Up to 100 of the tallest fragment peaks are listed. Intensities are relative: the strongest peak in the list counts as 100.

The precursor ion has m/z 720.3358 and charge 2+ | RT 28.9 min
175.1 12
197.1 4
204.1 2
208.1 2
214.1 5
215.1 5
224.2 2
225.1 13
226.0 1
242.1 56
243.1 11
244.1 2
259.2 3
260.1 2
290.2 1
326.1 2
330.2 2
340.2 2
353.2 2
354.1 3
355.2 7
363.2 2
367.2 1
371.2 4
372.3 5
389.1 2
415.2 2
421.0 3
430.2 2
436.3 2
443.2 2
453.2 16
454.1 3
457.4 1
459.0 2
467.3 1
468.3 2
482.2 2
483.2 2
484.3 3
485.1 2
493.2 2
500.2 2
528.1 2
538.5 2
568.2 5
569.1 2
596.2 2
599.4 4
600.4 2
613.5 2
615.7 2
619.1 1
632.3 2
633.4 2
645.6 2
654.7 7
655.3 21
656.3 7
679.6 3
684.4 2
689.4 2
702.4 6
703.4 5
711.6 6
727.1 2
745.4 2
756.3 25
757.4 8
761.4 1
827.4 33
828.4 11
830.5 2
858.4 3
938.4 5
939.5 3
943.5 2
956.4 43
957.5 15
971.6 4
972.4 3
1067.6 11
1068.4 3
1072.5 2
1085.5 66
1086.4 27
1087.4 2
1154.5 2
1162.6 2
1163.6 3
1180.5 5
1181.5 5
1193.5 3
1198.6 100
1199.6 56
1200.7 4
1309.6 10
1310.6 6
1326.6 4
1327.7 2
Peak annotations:
y1: 175.1
y2: 290.2
y3: 453.2
y4: 568.2
y5: 655.3
y6: 756.3
y7: 827.4
y8: 956.4
y9: 1085.5
y10: 1198.6
y11: 1326.6
b2: 242.1
b3: 355.2
b4: 484.3
b6: 684.4
y8-H2O: 938.4
y9-H2O: 1067.6
y10-H2O: 1180.5
y11-NH3: 1309.6
b2-H2O: 224.2
b2-NH3: 225.1
b5-NH3: 596.2
a2: 214.1
y3 isotope: 454.1
y4 isotope: 569.1
y5 isotope: 656.3
y7 isotope: 828.4
y8 isotope: 957.5
y9 isotope: 1086.4
y10 isotope: 1199.6
y11-NH3 isotope: 1310.6
y11 isotope: 1327.7
Best hit: IQIEEATSDYDR
Chance of being right: 0.99
Runners-up: none close
PTMs: none | Elemental formula: C60H94N16O25 | Theoretical neutral mass: 1438.6576 Da | Precursor mass error: -0.4 ppm | Matched intensity: 75% | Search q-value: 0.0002 | Measured neutral mass: 1438.657 Da

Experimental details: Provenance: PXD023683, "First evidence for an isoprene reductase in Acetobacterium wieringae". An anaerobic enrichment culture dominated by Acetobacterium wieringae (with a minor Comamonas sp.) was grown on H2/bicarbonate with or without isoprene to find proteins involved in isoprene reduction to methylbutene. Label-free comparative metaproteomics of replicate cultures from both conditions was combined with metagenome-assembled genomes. Sample details: organism: enrichment culture (Acetobacterium wieringae and Comamonas sp.); material: cells; medium: H2/bicarbonate minimal medium; treatment: no isoprene; time: 10 days. The digest was prepared with trypsin. Instrument: Orbitrap Fusion Lumos; fragmentation: HCD. MS2 resolution: low (0.5 m/z tolerance).